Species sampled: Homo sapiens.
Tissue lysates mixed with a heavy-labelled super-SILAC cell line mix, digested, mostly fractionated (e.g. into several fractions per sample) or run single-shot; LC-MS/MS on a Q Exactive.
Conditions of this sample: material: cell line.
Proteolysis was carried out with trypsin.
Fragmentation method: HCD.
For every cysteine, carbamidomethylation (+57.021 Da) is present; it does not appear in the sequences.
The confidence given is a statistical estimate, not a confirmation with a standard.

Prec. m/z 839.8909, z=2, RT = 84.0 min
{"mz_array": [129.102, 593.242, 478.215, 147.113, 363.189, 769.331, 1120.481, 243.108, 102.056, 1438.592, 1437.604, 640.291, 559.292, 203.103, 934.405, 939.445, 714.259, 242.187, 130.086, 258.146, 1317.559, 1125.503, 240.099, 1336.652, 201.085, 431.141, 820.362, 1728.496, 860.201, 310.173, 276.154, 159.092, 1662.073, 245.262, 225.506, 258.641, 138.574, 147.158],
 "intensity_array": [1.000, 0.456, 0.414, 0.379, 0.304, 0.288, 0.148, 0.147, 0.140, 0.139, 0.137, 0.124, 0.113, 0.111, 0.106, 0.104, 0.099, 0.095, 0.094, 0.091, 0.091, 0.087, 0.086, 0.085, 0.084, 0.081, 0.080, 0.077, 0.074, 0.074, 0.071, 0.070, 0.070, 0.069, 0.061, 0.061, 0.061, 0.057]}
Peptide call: KLGEMWNNLN[Deamidated]DSEK, secure, 98%
Modifications: deamidation on N10 | Monoisotopic mass: 1677.7668 Da | Error: +0.2 ppm | Bond coverage: 9 of 13 | Species: Homo sapiens
Peak labels:
mz,ion
147.113,y_1
276.154,y_2
363.189,y_3
478.215,y_4
593.242,y_5
820.362,y_7
934.405,y_8
1120.481,y_9
1437.604,y_12
242.187,b_2
559.292,b_5
129.102,y_1-H2O
130.086,y_1-NH3
258.146,y_2-H2O
102.056,Imm-E
159.092,Imm-W